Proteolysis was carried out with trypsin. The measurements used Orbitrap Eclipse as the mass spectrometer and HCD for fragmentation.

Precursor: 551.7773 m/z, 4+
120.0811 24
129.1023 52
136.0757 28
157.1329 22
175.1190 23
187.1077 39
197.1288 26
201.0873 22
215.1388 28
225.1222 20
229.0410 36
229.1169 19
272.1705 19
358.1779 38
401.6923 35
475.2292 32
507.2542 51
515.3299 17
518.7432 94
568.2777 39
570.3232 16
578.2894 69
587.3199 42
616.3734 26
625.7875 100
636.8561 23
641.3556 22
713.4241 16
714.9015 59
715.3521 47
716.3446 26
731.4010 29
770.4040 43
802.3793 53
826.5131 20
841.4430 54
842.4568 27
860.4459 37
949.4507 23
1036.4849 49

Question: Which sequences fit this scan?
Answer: LKAQEAEALDVSFSHASSSAR
Reliability: 0.99
Next best: -

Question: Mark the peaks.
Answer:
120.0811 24 immonium F
129.1023 52 ?
136.0757 28 ?
157.1329 22 ?
175.1190 23 y1
187.1077 39 internal VS
197.1288 26 ?
201.0873 22 internal EA
215.1388 28 ?
225.1222 20 ?
229.0410 36 ?
229.1169 19 internal LD
272.1705 19 ?
358.1779 38 y7++
401.6923 35 y8++
475.2292 32 y9++
507.2542 51 y5
515.3299 17 ?
518.7432 94 y10++
568.2777 39 y11++
570.3232 16 b5
578.2894 69 y6
587.3199 42 ?
616.3734 26 ?
625.7875 100 y12++
636.8561 23 ?
641.3556 22 b6
713.4241 16 ?
714.9015 59 ?
715.3521 47 y7
716.3446 26 ?
731.4010 29 ?
770.4040 43 b7
802.3793 53 y8
826.5131 20 ?
841.4430 54 b8
842.4568 27 ?
860.4459 37 ?
949.4507 23 y9
1036.4849 49 y10
Another precursor seems to contribute: ELEDTLQVR/2 at m/z 551.79, with y4 515.33, y5 616.37, y6 731.40, y7 860.45